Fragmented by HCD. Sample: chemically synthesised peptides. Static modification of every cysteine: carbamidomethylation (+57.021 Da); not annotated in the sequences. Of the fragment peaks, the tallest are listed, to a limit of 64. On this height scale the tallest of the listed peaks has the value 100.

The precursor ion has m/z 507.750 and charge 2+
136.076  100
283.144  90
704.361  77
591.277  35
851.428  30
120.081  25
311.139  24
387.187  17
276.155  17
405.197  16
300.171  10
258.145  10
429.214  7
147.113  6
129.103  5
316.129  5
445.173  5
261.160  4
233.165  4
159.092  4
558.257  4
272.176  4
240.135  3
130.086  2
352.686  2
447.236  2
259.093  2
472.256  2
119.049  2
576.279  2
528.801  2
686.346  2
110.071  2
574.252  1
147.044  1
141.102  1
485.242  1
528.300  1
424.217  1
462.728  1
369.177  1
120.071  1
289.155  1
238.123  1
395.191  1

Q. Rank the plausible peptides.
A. YFLWEEK (prob. 0.99)

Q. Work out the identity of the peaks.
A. Imm-F = 120.081, y(1)-H2O = 129.103, y(1)-NH3 = 130.086, Imm-Y = 136.076, y(1) = 147.113, Imm-W = 159.092, int. FL-CO = 233.165, y(2)-H2O = 258.145, int. EE = 259.093, int. FL = 261.160, int. LW-CO = 272.176, y(2) = 276.155, a(2) = 283.144, int. LW = 300.171, b(2) = 311.139, int. WE = 316.129, y(5) 2+ = 352.686, y(3)-H2O = 387.187, y(3) = 405.197, int. LWE = 429.214, int. WEE = 445.173, int. FLW = 447.236, int. LWEE = 558.257, y(4)-NH3 = 574.252, int. FLWE = 576.279, y(4) = 591.277, y(5)-H2O = 686.346, y(5) = 704.361, y(6) = 851.428

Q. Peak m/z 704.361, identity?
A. m/z 704.361 is due to y(5), that is, the last 5 residues (LWEEK), charge 1+.

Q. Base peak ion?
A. The annotation at m/z 136.076 is Imm-Y, which stands for the immonium ion of tyrosine.